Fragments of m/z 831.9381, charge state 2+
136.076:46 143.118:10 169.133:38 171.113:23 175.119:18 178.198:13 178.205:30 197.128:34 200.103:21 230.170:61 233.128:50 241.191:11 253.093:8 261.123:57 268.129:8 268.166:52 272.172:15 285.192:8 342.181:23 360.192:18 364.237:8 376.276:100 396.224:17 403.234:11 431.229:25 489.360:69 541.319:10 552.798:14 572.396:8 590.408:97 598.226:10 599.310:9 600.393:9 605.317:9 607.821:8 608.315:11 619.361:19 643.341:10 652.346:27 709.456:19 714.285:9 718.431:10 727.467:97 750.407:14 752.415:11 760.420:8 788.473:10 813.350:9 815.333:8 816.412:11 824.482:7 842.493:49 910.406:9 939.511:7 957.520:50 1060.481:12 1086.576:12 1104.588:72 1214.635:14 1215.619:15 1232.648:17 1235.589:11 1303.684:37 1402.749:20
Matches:
- YPVAQFDDHTLK[+229.1629] [secure]
Mods: a TMT 6/10/11-plex tag on K12 | Precursor error: +0.0 ppm | Share of listed intensity explained: 82% | Cleavages seen: 11 of 11 | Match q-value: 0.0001 | From protein: Plasma protease C1 inhibitor (Serping1, P97290) | Position in protein: 334-345 | Protein's organism: Mus musculus | Neutral mass: 1661.862 Da | Order taken from the database: none
Marked peaks: y1 at 376.276 | y3 at 590.408 | y4 at 727.467 | y7 at 1104.588 | y2 at 489.360 | intact tag at 230.170 | b2 at 261.123 | internal PVA at 268.166 | y6 at 957.520 | a2 at 233.128 | y5 at 842.493 | imm Y at 136.076 | internal PV-CO at 169.133 | y9 at 1303.684 | internal PV at 197.128 | y9++ at 652.346 | b4 at 431.229 | b3-H2O at 342.181 | internal VA at 171.113 | internal AQ at 200.103 | y10 at 1402.749 | y4-H2O at 709.456 | b3 at 360.192 | internal PVAQ at 396.224 | y8 at 1232.648 | y8-NH3 at 1215.619 | y7++ at 552.798 | y11++ at 750.407 | y8-H2O at 1214.635 | y7-H2O at 1086.576 | y8-NH3++ at 608.315 | a4 at 403.234 | internal VA-CO at 143.118 | y9-H2O++ at 643.341 | y3-H2O at 572.396 | internal DH at 253.093 | y8-H2O++ at 607.821 | y6-H2O at 939.511 | y5-H2O at 824.482

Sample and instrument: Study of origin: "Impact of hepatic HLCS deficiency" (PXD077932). organism=Mus musculus. Sample details: run type: fraction series; material: liver; genotype: Hlcs floxed; time: 24 h fasted; tmt mix: eGFP-injected control and iCre-injected Hlcs liver knockout; fraction: 19. Enzyme: trypsin. MS2 spectra: HCD, acquired on Orbitrap Fusion Lumos.